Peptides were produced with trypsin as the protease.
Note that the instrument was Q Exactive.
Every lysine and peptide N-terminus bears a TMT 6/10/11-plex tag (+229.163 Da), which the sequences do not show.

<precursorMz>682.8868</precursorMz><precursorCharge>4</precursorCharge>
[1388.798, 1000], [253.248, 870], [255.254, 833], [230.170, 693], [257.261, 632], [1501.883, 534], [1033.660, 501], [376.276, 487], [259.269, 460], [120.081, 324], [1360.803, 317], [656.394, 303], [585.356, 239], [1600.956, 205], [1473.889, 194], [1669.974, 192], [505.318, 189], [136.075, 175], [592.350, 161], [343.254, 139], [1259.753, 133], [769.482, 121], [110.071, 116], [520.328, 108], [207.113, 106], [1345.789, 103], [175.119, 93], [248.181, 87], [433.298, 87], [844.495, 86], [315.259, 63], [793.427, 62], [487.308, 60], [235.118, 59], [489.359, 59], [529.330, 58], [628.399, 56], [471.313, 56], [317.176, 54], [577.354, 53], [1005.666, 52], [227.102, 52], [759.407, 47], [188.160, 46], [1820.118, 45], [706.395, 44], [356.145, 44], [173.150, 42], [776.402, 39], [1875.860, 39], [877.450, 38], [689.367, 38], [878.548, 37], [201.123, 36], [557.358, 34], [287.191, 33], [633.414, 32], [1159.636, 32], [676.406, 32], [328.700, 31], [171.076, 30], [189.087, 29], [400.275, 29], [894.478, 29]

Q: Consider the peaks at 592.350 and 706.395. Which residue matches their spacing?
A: Observed 114.045, residue mass 114.043, matched to asparagine (N).

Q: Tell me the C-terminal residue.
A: Lysine, written K.

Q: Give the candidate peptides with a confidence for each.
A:
1. LWFKPEELVSFTSNSEK [0.99]

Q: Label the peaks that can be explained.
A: y1 +K 376.28, y2 +E 505.32, y3 +S 592.35, y4 +N 706.40, y5 +S 793.43, y6 +T 894.48, b1 +L 343.25, b2 +W 529.33, b3 +F 676.41, b4 +K 1033.66, b6 +PE 1259.75, b7 +E 1388.80, b8 +L 1501.88, b9 +V 1600.96, b10++ +S 844.50, y2-H2O 487.31, y4-NH3 689.37, y5-NH3 776.40, y6-NH3 877.45, b10-H2O 1669.97, a1 315.26, a4 1005.67, a7 1360.80, a8 1473.89, internal-TS-H2O 171.08, internal-TS 189.09, internal-PE 227.10, internal-PEE 356.15, immonium F 120.08, tag ion 230.17

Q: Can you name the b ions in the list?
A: b1, b2, b3, b4, b6, b7, b8, b9 and b10.

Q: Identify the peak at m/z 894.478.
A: The ion observed at m/z 894.478 is y6. It represents the last 6 residues (TSNSEK), charge 1+.

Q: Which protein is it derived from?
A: Nucleoside diphosphate kinase (ndpk, Q9SP13, Pisum sativum), residues 211 to 227; number of other genes with the same peptide: 3.